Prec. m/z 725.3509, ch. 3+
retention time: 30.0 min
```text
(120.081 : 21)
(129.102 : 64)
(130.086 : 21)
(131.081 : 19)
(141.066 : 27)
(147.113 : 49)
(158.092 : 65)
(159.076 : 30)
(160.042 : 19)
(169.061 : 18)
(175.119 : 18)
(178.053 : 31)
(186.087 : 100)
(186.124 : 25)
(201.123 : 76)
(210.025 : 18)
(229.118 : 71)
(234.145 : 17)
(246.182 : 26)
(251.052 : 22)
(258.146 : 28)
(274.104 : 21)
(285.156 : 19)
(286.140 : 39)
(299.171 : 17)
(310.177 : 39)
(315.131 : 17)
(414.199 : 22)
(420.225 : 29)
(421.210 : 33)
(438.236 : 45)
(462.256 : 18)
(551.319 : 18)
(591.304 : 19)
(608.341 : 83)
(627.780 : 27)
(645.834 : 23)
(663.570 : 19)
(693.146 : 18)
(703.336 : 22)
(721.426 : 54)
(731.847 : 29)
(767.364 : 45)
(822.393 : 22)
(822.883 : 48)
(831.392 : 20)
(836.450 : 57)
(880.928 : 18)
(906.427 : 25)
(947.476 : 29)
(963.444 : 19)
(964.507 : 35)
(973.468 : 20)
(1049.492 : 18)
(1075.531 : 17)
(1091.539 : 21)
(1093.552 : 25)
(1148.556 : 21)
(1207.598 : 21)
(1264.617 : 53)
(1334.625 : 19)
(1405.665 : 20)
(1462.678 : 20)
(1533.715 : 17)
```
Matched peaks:
- internal GAG, 186.087
- a2, 201.123
- b2, 229.118
- y1-H2O, 129.102
- y1, 147.113
- y15-NH3(2+), 822.883
- y14(2+), 767.364
- y13(2+), 731.847
- y2, 246.182
- b4, 414.199
- y15-H2O(2+), 822.393
- y12(2+), 703.336
- y8, 1091.539
- y9, 1148.556
- y1-NH3, 130.086
- y18(2+), 973.468
- y15(2+), 831.392
- y13, 1462.678
- y12, 1405.665
- y7, 963.444
- y11, 1334.625
- y5, 591.304
- internal ANV, 285.156
- y4, 462.256
- y16(2+), 880.928
- y14, 1533.715
- internal EAN, 315.131
- internal VQA, 299.171
Likeliest peptide: VEANVQAGAGEGKWE[Carbamidomethyl]ESEVK
Conf.: about even
Next best: VEANVQAGAGEGK[Carbamidomethyl]WEESEVK [less likely]; VEANVQAGAGE[Carbamidomethyl]GKWEESEVK [less likely]
These differ only in where the modification sits.
Measured neutral mass: 2173.031 Da

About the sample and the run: The sample under study is from Mus musculus. Recorded for this sample: material: keratinocytes; genotype: Cre-inducible TurboID-MAP3K1 transgenic. Digestion enzyme: trypsin. Mass spectrometer Orbitrap Eclipse, fragmentation HCD.